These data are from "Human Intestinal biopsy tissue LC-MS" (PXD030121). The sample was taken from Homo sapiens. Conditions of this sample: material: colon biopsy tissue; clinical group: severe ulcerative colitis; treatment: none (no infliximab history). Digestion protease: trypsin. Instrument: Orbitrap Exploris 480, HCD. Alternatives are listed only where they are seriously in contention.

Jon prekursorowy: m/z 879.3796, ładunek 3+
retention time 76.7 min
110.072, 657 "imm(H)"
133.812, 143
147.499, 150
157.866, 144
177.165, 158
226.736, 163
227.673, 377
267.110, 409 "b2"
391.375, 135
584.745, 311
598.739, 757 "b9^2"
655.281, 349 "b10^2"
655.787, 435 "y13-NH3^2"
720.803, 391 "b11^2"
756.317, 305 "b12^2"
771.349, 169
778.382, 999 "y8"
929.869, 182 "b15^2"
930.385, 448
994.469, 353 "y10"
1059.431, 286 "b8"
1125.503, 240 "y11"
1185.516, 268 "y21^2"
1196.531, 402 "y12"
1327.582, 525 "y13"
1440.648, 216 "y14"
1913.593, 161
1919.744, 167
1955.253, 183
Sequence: HEWQDEFSHIMAMTDPAFGSSGR (90%)
Modified residues: none | Error: -1.9 ppm | Explained intensity: 71% | Bond coverage: 8 of 22 | Protein's organism: Homo sapiens | Stretches of unproven order: H1-E2, W3-S8, T14-D15, P16-R23